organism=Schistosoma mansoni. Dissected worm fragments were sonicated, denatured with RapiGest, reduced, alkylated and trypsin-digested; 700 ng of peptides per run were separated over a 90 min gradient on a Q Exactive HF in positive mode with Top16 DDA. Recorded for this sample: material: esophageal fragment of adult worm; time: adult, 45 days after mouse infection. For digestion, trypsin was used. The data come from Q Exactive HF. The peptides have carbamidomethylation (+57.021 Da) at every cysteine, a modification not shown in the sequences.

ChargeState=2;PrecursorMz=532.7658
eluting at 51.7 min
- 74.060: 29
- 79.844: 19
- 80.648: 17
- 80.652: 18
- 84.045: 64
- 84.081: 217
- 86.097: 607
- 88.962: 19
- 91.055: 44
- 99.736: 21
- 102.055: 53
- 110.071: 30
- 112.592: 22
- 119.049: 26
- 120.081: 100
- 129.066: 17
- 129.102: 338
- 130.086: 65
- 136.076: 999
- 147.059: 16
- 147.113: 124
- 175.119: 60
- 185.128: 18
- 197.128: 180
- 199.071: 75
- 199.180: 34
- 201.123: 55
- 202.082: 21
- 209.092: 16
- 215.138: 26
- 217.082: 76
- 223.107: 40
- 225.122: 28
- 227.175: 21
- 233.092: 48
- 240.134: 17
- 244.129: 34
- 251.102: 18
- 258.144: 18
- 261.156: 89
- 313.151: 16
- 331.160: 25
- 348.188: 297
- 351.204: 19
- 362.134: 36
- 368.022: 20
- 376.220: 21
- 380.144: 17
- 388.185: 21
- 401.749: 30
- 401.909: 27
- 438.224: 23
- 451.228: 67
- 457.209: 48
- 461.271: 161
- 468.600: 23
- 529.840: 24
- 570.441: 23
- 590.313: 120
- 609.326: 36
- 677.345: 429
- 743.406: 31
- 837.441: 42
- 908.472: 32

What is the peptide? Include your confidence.
1. [Gln->pyro-Glu]-QLYSEISNK, probability 99%

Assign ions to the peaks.
* 84.045 = a_1
* 84.081 = Imm-K-17
* 86.097 = Imm-L/I
* 102.055 = Imm-E
* 129.102 = y_1-18
* 130.086 = y_1-17
* 136.076 = Imm-Y
* 147.113 = y_1
* 197.128 = a_2
* 199.071 = int. SE-18
* 201.123 = int. IS
* 202.082 = int. SN
* 217.082 = int. SE
* 223.107 = int. YS-28
* 225.122 = b_2
* 233.092 = int. YS-18
* 244.129 = y_2-17
* 251.102 = int. YS
* 261.156 = y_2
* 331.160 = y_3-17
* 348.188 = y_3
* 362.134 = int. YSE-18
* 380.144 = int. YSE
* 388.185 = b_3
* 457.209 = b_4-18
* 461.271 = y_4
* 590.313 = y_5
* 677.345 = y_6

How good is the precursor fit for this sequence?
The m/z calculates to 532.7666, so the error is -1.4 ppm.

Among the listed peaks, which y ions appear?
y1, y2, y3, y4, y5 and y6.

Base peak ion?
Ion Imm-Y is the peak at m/z 136.076: the immonium ion of tyrosine.

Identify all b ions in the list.
b2 and b3.